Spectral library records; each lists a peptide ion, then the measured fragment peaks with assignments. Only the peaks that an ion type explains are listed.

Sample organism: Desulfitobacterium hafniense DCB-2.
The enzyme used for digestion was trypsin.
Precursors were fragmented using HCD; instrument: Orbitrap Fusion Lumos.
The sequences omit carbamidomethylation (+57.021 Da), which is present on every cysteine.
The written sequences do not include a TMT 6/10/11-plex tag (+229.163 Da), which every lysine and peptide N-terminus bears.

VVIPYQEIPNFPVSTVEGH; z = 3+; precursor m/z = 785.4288
101.071   5 imm(Q), 110.072   7 imm(H)
120.081   4 imm(F), 136.076   4 imm(Y)
156.077   14 y1+, 169.134   5 internal-PV-CO
197.129   7 internal-PV, 212.104   26 y4-H2O++
213.099   10 y2+, 230.171   26 intact tag
233.129   7 internal-PY-CO, 258.109   9 internal-QE
261.124   4 internal-PY, 284.161   6 internal-PVS
301.245   8 a1+, 324.132   5 y3-H2O+
329.240   13 b1+, 342.143   8 y3+
359.173   12 internal-PNF, 385.210   5 internal-PVST
389.183   13 internal-PYQ, 428.309   40 b2+
441.210   4 y4+, 513.398   6 a3+
541.393   100 b3+, 542.257   4 y5+
629.291   6 y6+, 773.515   6 a5+
801.510   23 b5+, 825.411   9 y8+
972.486   4 y9+, 1058.613   13 b7+
1086.521   4 y10+, 1183.579   9 y11+
Posterior probability: 99%

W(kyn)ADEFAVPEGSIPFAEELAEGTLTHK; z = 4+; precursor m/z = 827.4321
110.072   5 imm(H), 120.081   27 imm(F)
199.108   17 internal-PE-CO, 201.088   5 internal-AE
217.134   19 internal-PF-CO, 227.103   28 internal-PE
230.171   18 intact tag, 245.129   12 internal-PF
259.093   4 internal-EE, 284.125   23 internal-PEG
316.167   14 internal-PFA, 330.131   4 internal-AEE
371.157   28 internal-PEGS, 376.277   24 y1+
420.246   11 b1+, 445.210   13 internal-PFAE
484.242   7 internal-PEGSI, 491.284   6 b2+
513.337   24 y2+, 574.252   13 internal-PFAEE
606.311   24 b3+, 614.385   23 y3+
687.337   6 internal-PFAEEL, 707.359   9 a4+
727.469   9 y4+, 735.354   53 b4+
764.415   5 y12++, 854.428   19 a5+
877.475   7 y14-H2O++, 882.423   62 b5+
885.539   30 y6+, 886.478   18 y14++
925.465   14 a6+, 953.460   100 b6+
1014.581   20 y7+, 1024.532   6 a7+
1052.529   33 b7+, 1085.619   27 y8+
1198.703   13 y9+, 1327.744   8 y10+
1527.827   6 y12+, 1771.938   6 y14+
Posterior probability: 90%